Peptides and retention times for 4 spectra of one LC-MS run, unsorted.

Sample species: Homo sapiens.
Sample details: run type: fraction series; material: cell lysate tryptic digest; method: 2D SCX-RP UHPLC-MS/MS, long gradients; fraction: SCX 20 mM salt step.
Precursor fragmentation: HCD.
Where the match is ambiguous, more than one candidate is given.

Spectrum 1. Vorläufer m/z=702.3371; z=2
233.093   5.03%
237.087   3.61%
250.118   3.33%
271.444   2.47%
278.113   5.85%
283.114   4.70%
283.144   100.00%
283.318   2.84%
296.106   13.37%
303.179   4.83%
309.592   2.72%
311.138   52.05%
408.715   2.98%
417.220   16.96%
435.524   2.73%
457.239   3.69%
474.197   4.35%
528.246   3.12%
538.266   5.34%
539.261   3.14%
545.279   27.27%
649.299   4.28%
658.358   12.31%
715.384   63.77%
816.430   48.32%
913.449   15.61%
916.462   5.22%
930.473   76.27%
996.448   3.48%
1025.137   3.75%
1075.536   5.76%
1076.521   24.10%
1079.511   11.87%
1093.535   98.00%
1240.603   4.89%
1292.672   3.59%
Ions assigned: {"303.179": "y_2", "417.220": "y_3", "545.279": "y_4", "658.358": "y_5", "715.384": "y_6", "816.430": "y_7", "408.715": "y_7++", "930.473": "y_8", "1093.535": "y_9", "1240.603": "y_10", "311.138": "b_2", "474.197": "b_3", "528.246": "y_4-NH3", "913.449": "y_8-NH3", "1075.536": "y_9-H2O", "1076.521": "y_9-NH3", "538.266": "y_9-H2O++", "283.144": "a_2", "250.118": "YN-CO internal", "278.113": "YN internal"}
Possible identities: {"YFYNTGLQNQR": "near certain"}
tR = 70.6 min

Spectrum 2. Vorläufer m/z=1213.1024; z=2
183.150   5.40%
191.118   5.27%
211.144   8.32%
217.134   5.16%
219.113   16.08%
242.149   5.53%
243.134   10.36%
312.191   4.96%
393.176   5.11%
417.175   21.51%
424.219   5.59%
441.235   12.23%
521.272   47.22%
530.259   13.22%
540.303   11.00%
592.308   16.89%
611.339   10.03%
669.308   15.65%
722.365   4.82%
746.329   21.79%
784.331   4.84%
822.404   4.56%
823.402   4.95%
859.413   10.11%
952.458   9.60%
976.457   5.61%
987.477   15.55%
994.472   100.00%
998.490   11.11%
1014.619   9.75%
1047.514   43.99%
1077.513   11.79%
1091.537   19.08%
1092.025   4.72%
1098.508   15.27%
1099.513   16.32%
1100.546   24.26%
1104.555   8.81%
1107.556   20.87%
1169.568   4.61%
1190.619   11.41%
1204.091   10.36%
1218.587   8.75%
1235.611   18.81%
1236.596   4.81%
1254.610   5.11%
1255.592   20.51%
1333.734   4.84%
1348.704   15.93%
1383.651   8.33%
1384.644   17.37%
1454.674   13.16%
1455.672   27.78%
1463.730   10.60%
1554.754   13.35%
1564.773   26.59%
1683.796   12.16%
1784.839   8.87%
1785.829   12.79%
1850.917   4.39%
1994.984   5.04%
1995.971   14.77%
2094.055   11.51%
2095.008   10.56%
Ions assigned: {"669.308": "y_5", "784.331": "y_6", "994.472": "y_8", "1107.556": "y_9", "1235.611": "y_10", "1348.704": "y_11", "1463.730": "y_12", "1564.773": "y_13", "2094.055": "y_18", "1047.514": "y_18++", "219.113": "b_2", "1077.513": "b_10", "1190.619": "b_11", "976.457": "y_8-H2O", "1218.587": "y_10-NH3", "191.118": "a_2", "1204.091": "prec-H2O++", "417.175": "PFGD internal", "530.259": "PFGDI internal"}
Possible identities: {"AFIPFGDITDIQIPLDYETEK": "very likely"}
tR = 169.1 min

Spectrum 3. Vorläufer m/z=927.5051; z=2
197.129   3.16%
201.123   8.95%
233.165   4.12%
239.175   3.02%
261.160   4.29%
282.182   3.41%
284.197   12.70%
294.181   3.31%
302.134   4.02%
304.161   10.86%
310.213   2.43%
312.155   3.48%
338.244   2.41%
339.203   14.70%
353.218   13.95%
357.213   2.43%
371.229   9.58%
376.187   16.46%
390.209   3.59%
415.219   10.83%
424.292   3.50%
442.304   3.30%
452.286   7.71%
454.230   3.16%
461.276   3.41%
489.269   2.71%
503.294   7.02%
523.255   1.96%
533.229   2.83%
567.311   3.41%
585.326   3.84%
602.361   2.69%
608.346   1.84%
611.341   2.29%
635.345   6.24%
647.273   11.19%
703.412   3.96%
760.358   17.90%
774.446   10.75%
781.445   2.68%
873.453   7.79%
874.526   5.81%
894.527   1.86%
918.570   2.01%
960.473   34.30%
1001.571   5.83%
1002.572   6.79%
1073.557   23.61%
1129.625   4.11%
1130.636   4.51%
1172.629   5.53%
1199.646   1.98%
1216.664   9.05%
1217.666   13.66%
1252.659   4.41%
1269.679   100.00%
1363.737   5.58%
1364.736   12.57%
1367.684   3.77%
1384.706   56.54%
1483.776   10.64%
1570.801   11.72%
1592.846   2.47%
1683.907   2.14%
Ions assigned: {"304.161": "y_2", "533.229": "y_4", "647.273": "y_5", "760.358": "y_6", "960.473": "y_8", "1073.557": "y_9", "1172.629": "y_10", "1269.679": "y_11", "635.345": "y_11++", "1384.706": "y_12", "1483.776": "y_13", "1570.801": "y_14", "284.197": "b_3", "371.229": "b_4", "585.326": "b_6", "781.445": "b_8", "894.527": "b_9", "1252.659": "y_11-NH3", "1367.684": "y_12-NH3", "353.218": "b_4-H2O", "452.286": "b_5-H2O", "567.311": "b_6-H2O", "197.129": "PV internal", "201.123": "LS internal", "302.134": "SVD internal", "310.213": "PVL internal", "312.155": "VDP internal", "415.219": "LSVD internal"}
Possible identities: {"GILSVDPVLSILNNDER": "near certain"}
tR = 152.9 min

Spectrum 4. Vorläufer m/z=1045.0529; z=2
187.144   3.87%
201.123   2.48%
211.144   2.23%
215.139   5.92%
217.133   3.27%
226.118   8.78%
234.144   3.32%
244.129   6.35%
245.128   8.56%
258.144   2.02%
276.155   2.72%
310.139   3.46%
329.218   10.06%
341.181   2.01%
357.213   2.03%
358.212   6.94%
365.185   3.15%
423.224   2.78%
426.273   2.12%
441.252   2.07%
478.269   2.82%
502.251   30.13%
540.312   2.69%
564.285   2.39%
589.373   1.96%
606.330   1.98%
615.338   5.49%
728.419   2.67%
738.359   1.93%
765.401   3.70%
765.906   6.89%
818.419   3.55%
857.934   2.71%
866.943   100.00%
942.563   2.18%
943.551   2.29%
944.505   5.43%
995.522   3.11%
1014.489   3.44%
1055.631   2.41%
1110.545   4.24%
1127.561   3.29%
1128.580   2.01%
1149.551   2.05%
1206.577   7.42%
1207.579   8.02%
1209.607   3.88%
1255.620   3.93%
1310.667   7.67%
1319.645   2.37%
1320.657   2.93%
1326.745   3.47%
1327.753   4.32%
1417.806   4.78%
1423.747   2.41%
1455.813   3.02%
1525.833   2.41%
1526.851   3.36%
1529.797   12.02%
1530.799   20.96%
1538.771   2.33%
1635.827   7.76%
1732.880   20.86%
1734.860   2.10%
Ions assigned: {"234.144": "y_2", "365.185": "y_3", "478.269": "y_4", "606.330": "y_5", "995.522": "y_8", "1110.545": "y_9", "1209.607": "y_10", "1310.667": "y_11", "1423.747": "y_12", "1538.771": "y_13", "1635.827": "y_14", "818.419": "y_14++", "1732.880": "y_15", "866.943": "y_15++", "244.129": "b_3", "357.213": "b_4", "857.934": "y_15-H2O++", "226.118": "b_3-H2O", "329.218": "a_4", "187.144": "IT-CO internal", "201.123": "TV internal", "211.144": "LP internal", "215.139": "IT internal", "258.144": "SGL internal", "310.139": "PPD internal", "423.224": "LPPD internal"}
Possible identities: {"VSGLPPDITVDEFIQLMSK": "near certain"}
tR = 174.1 min